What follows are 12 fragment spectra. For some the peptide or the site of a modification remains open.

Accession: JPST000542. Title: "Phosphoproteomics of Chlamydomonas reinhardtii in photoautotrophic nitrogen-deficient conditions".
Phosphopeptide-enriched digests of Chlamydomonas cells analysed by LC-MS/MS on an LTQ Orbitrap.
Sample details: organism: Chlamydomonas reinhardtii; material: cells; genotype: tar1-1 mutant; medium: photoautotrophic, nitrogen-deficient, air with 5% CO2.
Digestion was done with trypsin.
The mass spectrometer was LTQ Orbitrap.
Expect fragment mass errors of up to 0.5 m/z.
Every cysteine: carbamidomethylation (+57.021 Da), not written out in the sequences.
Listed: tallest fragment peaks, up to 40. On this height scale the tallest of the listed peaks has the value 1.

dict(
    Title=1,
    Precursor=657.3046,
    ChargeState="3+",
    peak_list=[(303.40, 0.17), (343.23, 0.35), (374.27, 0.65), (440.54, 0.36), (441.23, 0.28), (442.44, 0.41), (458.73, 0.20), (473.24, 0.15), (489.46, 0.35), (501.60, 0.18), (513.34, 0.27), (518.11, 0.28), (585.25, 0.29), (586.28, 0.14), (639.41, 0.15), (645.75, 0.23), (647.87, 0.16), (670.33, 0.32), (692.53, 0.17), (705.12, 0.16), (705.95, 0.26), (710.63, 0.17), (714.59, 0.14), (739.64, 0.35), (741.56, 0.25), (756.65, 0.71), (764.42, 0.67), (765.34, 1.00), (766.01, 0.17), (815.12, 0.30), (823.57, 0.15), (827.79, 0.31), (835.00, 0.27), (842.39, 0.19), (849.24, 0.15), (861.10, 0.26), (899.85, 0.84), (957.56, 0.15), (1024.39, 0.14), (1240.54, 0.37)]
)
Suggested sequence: SS(ph)SVPFADALNAVAADAQR (low) / S(ph)SSVPFADALNAVAADAQR (very low) / SSS(ph)VPFADALNAVAADAQR (very low)
Localization is not certain.
Measured neutral mass: 1968.892 Da
Explained peaks, taking the likeliest candidate: y15++ (765.34) | y15-H2O++ or b7 (756.65) | y3 (374.27) | b12 (1240.54) | b4-H3PO4 or b6++ (343.23) | y4 (489.46) | b13++ (670.33) | y16++ (815.12) | b11++ (585.25) | b4 (441.23) | b14++ (705.95) | b15++ (741.56) | y9++ (458.73) | y2 (303.40) | b15-H3PO4++ (692.53) | b10-H3PO4 (957.56)

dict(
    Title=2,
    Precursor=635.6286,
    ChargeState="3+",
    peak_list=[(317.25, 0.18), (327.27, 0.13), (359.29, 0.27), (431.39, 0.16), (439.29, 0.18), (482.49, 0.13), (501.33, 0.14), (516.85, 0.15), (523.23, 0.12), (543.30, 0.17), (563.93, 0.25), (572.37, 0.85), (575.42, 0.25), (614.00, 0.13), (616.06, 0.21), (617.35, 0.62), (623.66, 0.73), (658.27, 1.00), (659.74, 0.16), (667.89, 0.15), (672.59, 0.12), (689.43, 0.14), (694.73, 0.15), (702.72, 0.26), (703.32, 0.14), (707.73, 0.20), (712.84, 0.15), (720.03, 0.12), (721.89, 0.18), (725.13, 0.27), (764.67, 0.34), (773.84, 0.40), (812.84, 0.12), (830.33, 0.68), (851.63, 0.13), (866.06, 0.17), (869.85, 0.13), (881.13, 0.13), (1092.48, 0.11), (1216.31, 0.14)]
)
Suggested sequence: TQSASFTDAAS(ph)SVAAAIAR (very low) / TQSASFTDAASS(ph)VAAAIAR (very low) / TQSAS(ph)FTDAASSVAAAIAR (very low) / TQSASFT(ph)DAASSVAAAIAR (very low)
Localization is not certain.
Measured neutral mass: 1903.864 Da
Explained peaks, taking the likeliest candidate: b13-H2O++ (658.27) | y6 (572.37) | b17++ (830.33) | b16++ (773.84) | b16-H2O++ (764.67) | y3 (359.29) | b16-H3PO4++ (725.13) | b14++ (702.72) | b3 (317.25) | b18++ (866.06) | b15-H3PO4++ (689.43) | y5 (501.33)

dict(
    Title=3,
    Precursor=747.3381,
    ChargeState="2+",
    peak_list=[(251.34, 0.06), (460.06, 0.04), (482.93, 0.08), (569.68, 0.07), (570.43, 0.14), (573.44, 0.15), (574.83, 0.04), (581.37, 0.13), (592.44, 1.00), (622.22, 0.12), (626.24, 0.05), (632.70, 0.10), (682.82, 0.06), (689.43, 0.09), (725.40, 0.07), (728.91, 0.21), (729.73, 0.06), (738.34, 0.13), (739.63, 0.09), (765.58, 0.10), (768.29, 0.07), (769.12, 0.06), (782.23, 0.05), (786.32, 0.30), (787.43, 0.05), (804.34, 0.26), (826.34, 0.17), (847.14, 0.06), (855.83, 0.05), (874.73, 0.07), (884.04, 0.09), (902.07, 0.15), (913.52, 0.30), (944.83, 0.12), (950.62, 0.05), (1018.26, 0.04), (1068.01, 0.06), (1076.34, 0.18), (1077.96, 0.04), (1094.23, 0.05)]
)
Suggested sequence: SYS(ph)YSSFPLHIL (fairly high)
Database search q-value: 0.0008
Measured neutral mass: 1492.662 Da
Explained peaks: y5 (592.44) | y8 (913.52) | b7-H3PO4 (804.34) | y9 (1076.34) | y7 (826.34) | y10-H3PO4++ (573.44) | b7 (902.07) | b5-H3PO4 (570.43) | p-H2O++ (738.34) | b4 (581.37) | y10++ (622.22) | b11-H3PO4++ (632.70) | y6 (739.63) | b2 (251.34)

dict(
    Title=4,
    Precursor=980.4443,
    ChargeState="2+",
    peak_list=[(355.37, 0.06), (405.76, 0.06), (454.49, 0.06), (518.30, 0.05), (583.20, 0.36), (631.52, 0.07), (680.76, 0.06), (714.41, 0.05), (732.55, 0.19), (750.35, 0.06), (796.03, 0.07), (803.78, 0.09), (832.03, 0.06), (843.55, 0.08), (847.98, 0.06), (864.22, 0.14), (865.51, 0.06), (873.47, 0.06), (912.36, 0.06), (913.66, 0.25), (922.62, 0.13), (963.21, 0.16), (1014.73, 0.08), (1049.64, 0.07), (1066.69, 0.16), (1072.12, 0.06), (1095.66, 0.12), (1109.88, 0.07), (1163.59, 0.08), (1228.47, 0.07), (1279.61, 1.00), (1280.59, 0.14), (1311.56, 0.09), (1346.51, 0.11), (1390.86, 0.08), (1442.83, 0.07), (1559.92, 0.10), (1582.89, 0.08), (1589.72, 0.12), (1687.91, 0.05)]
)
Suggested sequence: ASLVT(ph)EPSS(ph)PVTLASGGAR (low) / AS(ph)LVTEPSS(ph)PVTLASGGAR (very low)
Localization is not certain.
Measured neutral mass: 1958.874 Da
Explained peaks, taking the likeliest candidate: y13 (1279.61) | b6-H3PO4 or y12-H2O++ (583.20) | y8 (732.55) | y13 13C (1280.59) | y15 (1589.72) | y11 (1095.66) | b16-H3PO4 (1559.92) | b12-H2O (1311.56) | b15-H2O (1582.89) | y14-H2O (1390.86) | b11 (1228.47) | b13 (1442.83) | y7 (631.52) | b5-H3PO4 (454.49) | b8 (865.51) | a7 (750.35) | b18-H3PO4 (1687.91) | y8-H2O (714.41) | y6 (518.30)

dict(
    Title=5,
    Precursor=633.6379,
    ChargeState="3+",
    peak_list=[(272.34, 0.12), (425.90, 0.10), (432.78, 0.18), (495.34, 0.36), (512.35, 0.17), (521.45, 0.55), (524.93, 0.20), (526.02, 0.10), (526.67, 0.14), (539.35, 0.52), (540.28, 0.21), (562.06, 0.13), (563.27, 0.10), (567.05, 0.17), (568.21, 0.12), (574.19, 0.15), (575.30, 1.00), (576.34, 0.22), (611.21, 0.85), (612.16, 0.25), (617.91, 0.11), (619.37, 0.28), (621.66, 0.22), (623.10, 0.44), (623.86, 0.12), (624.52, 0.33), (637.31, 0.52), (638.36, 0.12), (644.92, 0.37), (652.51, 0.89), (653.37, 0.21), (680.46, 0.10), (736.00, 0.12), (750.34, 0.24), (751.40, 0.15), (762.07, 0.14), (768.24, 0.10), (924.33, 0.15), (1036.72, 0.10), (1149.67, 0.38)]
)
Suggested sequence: VNDPNAPEQALIPTS(ph)PR (medium) / VNDPNAPEQALIPT(ph)SPR (very low)
Localization is not certain.
Measured neutral mass: 1897.892 Da
Explained peaks, taking the likeliest candidate: b11++ (575.30) | y6-H3PO4 (652.51) | b6 (611.21) | y5-H3PO4 (539.35) | y5 (637.31) | b12-H2O++ (623.10) | b11 (1149.67) | y11++ (644.92) | y5-H2O (619.37) | b6 13C (612.16) | y6 (750.34) | y4 or b5 (540.28) | y6-H3PO4 13C (653.37) | y6 13C (751.40) | y2 (272.34) | y5 13C (638.36) | y12++ or b13++ (680.46)

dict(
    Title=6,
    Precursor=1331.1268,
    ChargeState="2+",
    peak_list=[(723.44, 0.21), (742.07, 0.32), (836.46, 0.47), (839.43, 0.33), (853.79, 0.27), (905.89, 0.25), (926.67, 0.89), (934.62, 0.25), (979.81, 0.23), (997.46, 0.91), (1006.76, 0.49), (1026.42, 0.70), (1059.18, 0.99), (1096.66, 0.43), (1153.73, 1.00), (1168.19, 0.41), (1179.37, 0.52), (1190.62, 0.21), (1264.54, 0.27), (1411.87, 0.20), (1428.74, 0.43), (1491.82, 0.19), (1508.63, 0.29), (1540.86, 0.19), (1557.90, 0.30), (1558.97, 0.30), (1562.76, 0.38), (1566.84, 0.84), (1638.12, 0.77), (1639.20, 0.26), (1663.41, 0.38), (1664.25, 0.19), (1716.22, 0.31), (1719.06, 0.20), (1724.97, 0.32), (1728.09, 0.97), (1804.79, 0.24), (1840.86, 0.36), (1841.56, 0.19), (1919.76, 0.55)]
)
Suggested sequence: AAS(ph)DADPLLGLEM(ox)GAGVASPLEQAGPK (fairly high)
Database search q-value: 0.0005
Measured neutral mass: 2660.239 Da
Explained peaks: y12 (1153.73) | y18 (1728.09) | y10 (997.46) | y9 (926.67) | b17-H3PO4 (1566.84) | y21++ (1026.42) | b20 (1919.76) | b11-H3PO4 (1006.76) | b9-H3PO4 (836.46) | y15 (1428.74) | y11 (1096.66) | y19 (1840.86) | y8 (839.43) | b19-H3PO4 (1724.97) | y16 (1557.90) | y16 13C (1558.97) | b15 (1508.63) | y14-NH3 (1264.54) | b9 (934.62) | b19-H2O (1804.79) | b8-H3PO4 (723.44) | y16-NH3 (1540.86)

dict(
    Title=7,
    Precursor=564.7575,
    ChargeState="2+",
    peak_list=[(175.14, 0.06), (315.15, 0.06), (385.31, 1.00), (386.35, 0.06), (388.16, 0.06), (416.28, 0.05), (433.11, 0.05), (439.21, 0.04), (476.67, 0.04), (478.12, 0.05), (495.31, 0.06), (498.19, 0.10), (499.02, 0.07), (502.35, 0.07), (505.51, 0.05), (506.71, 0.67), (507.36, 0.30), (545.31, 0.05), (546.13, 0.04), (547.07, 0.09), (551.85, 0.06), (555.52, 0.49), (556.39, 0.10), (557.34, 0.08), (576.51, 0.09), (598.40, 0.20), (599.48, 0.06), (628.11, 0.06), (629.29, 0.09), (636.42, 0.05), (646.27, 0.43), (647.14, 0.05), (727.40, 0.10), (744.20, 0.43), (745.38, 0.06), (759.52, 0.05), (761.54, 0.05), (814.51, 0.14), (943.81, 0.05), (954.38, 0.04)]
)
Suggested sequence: S(ph)FSENVPIR (high)
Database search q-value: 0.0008
Measured neutral mass: 1127.500 Da
Explained peaks: y3 (385.31) | p-H2O++ (555.52) | b6-H3PO4 (646.27) | b6 (744.20) | y5 (598.40) | y7 (814.51) | y6 (727.40) | b5-NH3 (628.11) | y3 13C (386.35) | b6 13C (745.38) | b2 (315.15) | y1 (175.14) | y5 13C (599.48) | b6-H3PO4 13C (647.14) | b4-H3PO4 (433.11) | b8 (954.38)

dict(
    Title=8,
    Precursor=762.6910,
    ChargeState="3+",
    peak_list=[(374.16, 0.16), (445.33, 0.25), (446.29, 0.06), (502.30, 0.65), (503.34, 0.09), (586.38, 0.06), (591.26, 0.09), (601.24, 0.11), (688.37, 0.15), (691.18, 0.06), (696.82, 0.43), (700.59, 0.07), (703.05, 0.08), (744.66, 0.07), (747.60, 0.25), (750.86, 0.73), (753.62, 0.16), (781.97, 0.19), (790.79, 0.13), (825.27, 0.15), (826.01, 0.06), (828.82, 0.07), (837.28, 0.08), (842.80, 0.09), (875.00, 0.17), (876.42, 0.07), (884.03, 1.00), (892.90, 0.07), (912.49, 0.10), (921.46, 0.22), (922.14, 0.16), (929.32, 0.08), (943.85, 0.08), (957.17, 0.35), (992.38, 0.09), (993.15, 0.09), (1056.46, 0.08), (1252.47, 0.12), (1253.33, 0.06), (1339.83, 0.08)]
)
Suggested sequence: LLEGT(ph)AGDSGSLASATSSVGAAQR (low) / LLEGTAGDS(ph)GSLASATSSVGAAQR (very low) / LLEGTAGDSGS(ph)LASATSSVGAAQR (very low)
Localization is not certain.
Measured neutral mass: 2285.051 Da
Explained peaks, taking the likeliest candidate: b19-H2O++ (884.03) | b17-H3PO4++ (750.86) | y5 (502.30) | b15-H2O++ (696.82) | b21++ (957.17) | b16-H2O++ (747.60) | y4 (445.33) | b20++ (921.46) | y3 (374.16) | y7 (688.37) | b17-H2O++ (790.79) | b13 (1252.47) | y6 (601.24) | b20-H2O++ (912.49) | b12++ (591.26) | b22++ (992.38) | y5 13C (503.34) | b23++ (1056.46) | b8 (837.28) | b22-H3PO4++ (943.85) | y9 (876.42) | b19++ (892.90) | y4 13C (446.29) | b13 13C (1253.33)

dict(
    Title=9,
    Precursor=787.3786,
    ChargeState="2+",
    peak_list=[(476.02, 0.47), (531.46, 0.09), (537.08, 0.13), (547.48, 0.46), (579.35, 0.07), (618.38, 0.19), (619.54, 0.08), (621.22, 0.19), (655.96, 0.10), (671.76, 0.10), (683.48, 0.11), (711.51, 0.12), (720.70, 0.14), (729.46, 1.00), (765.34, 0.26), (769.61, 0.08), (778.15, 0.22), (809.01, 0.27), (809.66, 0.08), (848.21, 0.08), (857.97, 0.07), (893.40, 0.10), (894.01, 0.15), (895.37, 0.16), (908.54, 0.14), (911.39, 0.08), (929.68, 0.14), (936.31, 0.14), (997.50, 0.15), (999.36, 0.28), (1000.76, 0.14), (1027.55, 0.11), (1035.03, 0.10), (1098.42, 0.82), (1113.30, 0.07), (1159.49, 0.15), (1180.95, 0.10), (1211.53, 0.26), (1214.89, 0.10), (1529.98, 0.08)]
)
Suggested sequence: (ac)-SLATS(ph)NIFAALDTK (medium) / (ac)-S(ph)LATSNIFAALDTK (very low)
Localization is not certain.
Measured neutral mass: 1572.743 Da
Explained peaks, taking the likeliest candidate: b10 (1098.42) | y4 (476.02) | y5 (547.48) | y7 (765.34) | b11 (1211.53) | p-H2O++ (778.15) | y6 (618.38) | y10 (1159.49) | b7-H3PO4 (711.51) | b9 (1027.55) | y10-H3PO4++ (531.46) | y6 13C (619.54) | b11-H3PO4 (1113.30)

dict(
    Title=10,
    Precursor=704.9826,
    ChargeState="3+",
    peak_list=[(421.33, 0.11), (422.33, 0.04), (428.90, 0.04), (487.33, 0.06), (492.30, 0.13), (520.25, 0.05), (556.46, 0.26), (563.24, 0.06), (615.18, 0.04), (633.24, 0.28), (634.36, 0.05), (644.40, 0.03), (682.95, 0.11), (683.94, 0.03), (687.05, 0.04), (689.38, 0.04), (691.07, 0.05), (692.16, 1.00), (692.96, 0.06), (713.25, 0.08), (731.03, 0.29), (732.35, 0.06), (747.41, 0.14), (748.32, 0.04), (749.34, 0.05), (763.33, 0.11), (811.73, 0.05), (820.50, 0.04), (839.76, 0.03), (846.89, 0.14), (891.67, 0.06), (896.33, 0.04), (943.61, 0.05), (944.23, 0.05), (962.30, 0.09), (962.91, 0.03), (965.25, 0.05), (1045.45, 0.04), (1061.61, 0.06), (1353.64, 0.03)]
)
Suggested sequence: TGS(ph)YELPPYEYLGAAVM(ox)R (medium) / T(ph)GSYELPPYEYLGAAVM(ox)R (very low)
Localization is not certain.
Measured neutral mass: 2111.926 Da
Explained peaks, taking the likeliest candidate: y12++ (692.16) | b6 (731.03) | b6-H3PO4 (633.24) | b15++ (846.89) | b12++ (747.41) | y4 (492.30) | y12-H2O++ (682.95) | y3 (421.33) | b6-H2O (713.25) | y5 (563.24) | b5-H3PO4 (520.25) | b6-H3PO4 13C (634.36) | y3 13C (422.33)

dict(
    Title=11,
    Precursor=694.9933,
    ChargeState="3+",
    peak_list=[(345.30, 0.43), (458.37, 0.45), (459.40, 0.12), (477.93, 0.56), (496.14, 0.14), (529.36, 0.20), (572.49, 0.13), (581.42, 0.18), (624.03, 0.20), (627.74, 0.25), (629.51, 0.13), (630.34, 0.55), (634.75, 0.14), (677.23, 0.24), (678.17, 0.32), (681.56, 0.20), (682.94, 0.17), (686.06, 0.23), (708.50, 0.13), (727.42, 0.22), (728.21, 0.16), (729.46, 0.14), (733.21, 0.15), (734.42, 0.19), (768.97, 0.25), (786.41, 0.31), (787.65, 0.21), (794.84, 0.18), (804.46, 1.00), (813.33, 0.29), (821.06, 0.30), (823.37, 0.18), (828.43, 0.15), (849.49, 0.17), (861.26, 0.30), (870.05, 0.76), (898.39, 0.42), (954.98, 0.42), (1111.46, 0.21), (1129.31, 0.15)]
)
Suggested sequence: S(ph)LGTGPGTGGPS(ph)PAGVTALGIR (low) / S(ph)LGT(ph)GPGTGGPSPAGVTALGIR (very low) / SLGT(ph)GPGTGGPS(ph)PAGVTALGIR (very low) / S(ph)LGTGPGT(ph)GGPSPAGVTALGIR (very low)
Localization is not certain.
Measured neutral mass: 2081.958 Da
Explained peaks, taking the likeliest candidate: b18-H2O++ (804.46) | b19++ (870.05) | y10++ (477.93) | y6 (630.34) | y4 (458.37) | y3 (345.30) | b20++ (898.39) | b21++ (954.98) | b15++ (678.17) | y8 (786.41) | b19-H3PO4++ (821.06) | b18++ (813.33) | b17-H2O++ (768.97) | b16++ (727.42) | b12-H2O (1111.46) | y5 (529.36) | y18++ (823.37) | y17++ (794.84) | b20-H3PO4++ (849.49) | b12 (1129.31) | b5 (496.14) | y15-H2O++ (708.50) | y4 13C (459.40)

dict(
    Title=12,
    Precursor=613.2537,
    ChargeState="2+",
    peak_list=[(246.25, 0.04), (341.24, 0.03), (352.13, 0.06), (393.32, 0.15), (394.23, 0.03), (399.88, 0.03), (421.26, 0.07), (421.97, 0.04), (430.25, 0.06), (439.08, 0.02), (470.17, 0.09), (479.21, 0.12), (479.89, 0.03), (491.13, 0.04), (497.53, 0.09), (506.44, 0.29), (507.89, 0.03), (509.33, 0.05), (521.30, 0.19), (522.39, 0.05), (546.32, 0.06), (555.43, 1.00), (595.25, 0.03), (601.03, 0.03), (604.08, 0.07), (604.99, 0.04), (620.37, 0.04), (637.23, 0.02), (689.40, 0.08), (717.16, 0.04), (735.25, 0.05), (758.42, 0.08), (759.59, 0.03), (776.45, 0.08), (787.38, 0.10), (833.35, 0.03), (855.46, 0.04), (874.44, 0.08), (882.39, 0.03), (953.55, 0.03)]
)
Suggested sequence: LGT(ph)SS(ph)VQFAR (fairly high) / LGTS(ph)S(ph)VQFAR (very low)
Localization is not certain.
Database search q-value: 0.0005
Measured neutral mass: 1224.493 Da
Explained peaks, taking the likeliest candidate: y4 (521.30) | y3 (393.32) | y8-H3PO4++ (479.21) | y6 (787.38) | y7 (874.44) | y6-H3PO4 (689.40) | y7-H3PO4 (776.45) | b4-H2O (421.26) | b3 (352.13) | b7-H3PO4 (735.25) | y4 13C (522.39) | y5 (620.37) | y2 (246.25) | b9-H3PO4 (953.55) | b7 (833.35) | b4-H3PO4 (341.24) | y9-H3PO4++ (507.89) | b8-H3PO4 (882.39) | b4 (439.08)